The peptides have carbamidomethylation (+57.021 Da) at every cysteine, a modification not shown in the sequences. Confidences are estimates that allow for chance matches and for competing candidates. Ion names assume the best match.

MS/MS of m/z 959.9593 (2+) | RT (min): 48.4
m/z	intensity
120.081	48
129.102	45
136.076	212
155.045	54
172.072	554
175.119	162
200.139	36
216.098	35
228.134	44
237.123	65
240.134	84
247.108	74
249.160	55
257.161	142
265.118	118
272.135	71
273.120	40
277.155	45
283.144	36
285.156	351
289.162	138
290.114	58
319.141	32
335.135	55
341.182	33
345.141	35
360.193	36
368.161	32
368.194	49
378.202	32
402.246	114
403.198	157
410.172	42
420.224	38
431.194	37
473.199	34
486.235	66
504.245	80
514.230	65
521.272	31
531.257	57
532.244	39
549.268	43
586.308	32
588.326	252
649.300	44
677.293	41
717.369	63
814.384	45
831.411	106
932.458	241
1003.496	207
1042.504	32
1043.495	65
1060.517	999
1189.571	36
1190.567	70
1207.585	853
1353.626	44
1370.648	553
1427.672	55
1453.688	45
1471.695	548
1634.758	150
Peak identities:
175.119,y1
289.162,y2
402.246,y3
588.326,y4
717.369,y5
831.411,y6
932.458,y7
1003.496,y8
1060.517,y9
1207.585,y10
1370.648,y11
1471.695,y12
1634.758,y13
172.072,b2
285.156,b3
549.268,b5
272.135,y2-17
814.384,y6-17
1042.504,y9-18
1043.495,y9-17
1189.571,y10-18
1190.567,y10-17
1353.626,y11-17
1453.688,y12-18
155.045,b2-17
431.194,b4-17
531.257,b5-18
532.244,b5-17
257.161,a3
521.272,a5
200.139,internal NL-28
216.098,internal TN
228.134,internal NL
237.123,internal YT-28
247.108,internal YT-18
249.160,internal LY-28
265.118,internal YT
277.155,internal LY
345.141,internal TNE
360.193,internal LYT-18
368.161,internal YFG
378.202,internal LYT
120.081,imm F
136.076,imm Y
Call: GNLYTYFGATNEWINR (high, 99%)
Mods: none
Calculated monoisotopic mass: 1917.9010 Da
Matched intensity: 87%
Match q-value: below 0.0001
Neutral mass: 1917.904 Da
Order not shown by the fragments: G1-N2

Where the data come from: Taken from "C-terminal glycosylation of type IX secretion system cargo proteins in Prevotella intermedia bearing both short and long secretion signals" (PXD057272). Source species: Prevotella intermedia ATCC 25611 = DSM 20706. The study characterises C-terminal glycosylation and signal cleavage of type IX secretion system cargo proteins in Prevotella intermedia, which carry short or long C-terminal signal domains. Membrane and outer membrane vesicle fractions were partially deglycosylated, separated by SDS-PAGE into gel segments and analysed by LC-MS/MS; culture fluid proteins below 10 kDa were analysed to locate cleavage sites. The sample: strain: ATCC 25611; medium: brain-heart infusion and tryptic soy broth with hemin, vitamin K and cysteine; time: 24 h growth. The proteins had been digested by trypsin. Instrument of acquisition: Orbitrap Fusion Lumos.